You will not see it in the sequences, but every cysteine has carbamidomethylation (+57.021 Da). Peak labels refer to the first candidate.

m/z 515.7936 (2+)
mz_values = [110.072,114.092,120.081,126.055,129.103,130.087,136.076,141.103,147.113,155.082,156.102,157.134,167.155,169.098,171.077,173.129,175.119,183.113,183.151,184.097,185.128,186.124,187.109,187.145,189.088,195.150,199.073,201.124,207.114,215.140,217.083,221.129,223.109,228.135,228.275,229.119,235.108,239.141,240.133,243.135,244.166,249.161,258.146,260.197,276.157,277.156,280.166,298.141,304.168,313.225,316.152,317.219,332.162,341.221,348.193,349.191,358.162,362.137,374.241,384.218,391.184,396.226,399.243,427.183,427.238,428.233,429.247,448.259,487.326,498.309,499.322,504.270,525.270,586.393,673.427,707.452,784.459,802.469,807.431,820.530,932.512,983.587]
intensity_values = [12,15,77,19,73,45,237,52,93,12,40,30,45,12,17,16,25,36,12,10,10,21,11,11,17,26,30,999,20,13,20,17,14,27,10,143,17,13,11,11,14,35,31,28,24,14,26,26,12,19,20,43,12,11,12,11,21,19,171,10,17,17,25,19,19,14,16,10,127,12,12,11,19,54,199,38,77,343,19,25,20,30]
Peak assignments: y1-H2O (129.10) | y1-NH3 (130.09) | y1 (147.11) | internal SV-H2O (169.10) | internal SV (187.11) | internal ES-CO (189.09) | internal ES-H2O (199.07) | a2 (201.12) | internal IE-CO (215.14) | internal ES (217.08) | internal LGG (228.14) | b2 (229.12) | internal IE (243.14) | y5++ (244.17) | y2 (260.20) | internal ESV-H2O (298.14) | internal ESV (316.15) | y3 (317.22) | internal LGGL (341.22) | b3 (358.16) | y4 (374.24) | b4-H2O (427.18) | y5 (487.33) | y6 (586.39) | y7 (673.43) | y8-H2O (784.46) | y8 (802.47)
Leading candidate: DIESVLGGLK (99%)
Calculated monoisotopic mass: 1029.5706 Da
Explained intensity: 66%
Order taken from the database: D1-I2

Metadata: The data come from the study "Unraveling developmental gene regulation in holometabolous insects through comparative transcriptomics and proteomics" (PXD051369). The biological material was derived from Bombyx mori. Sample conditions: material: whole animal; time: pupa, day 3 post-pupation; stage: pupa. Digestion enzyme: trypsin. Spectra were acquired by HCD fragmentation; the instrument was Orbitrap Exploris 480.